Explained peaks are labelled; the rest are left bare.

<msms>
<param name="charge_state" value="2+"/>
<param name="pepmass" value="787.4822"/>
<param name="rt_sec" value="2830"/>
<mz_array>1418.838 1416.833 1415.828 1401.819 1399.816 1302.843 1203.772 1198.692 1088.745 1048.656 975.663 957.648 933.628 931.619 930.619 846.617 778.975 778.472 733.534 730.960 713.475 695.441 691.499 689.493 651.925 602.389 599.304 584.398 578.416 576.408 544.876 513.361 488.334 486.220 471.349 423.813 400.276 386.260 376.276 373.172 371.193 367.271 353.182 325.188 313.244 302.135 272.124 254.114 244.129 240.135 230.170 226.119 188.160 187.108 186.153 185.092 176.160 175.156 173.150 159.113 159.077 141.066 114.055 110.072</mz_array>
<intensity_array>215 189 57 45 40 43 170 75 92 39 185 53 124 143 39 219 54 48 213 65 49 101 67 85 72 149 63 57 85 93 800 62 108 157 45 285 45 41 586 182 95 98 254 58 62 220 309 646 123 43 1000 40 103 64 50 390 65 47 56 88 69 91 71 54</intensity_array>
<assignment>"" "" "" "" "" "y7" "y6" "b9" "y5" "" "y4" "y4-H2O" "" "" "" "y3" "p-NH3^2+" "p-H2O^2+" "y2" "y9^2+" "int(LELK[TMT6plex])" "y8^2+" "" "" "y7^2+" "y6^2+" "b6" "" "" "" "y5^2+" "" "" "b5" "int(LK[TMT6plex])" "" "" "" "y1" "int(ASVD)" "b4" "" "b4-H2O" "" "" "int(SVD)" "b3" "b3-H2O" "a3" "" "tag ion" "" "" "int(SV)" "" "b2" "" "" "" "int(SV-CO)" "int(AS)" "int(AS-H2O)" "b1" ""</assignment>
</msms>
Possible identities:
1. [Acetyl]-AASVDLELK[TMT6plex]K[TMT6plex]: 0.99
Calculated monoisotopic mass: 1572.9493 Da
Bonds covered: 9 of 9
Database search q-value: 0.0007
Protein: Prefoldin subunit 1 (Pfdn1, Q9CWM4)
Residues: 2-11
Protein's organism: Mus musculus
Precursor neutral mass: 1572.950 Da

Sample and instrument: The material is from Mus musculus. Sample details: strain: C57BL/6 background; material: tibialis anterior muscle; health: mixed: healthy and Duchenne muscular dystrophy models; multiplexed genotypes: wild type, mdx, mdx52 (3 mice each); fraction: IEF fraction 40. The protease here was trypsin. Acquired on Q Exactive with HCD.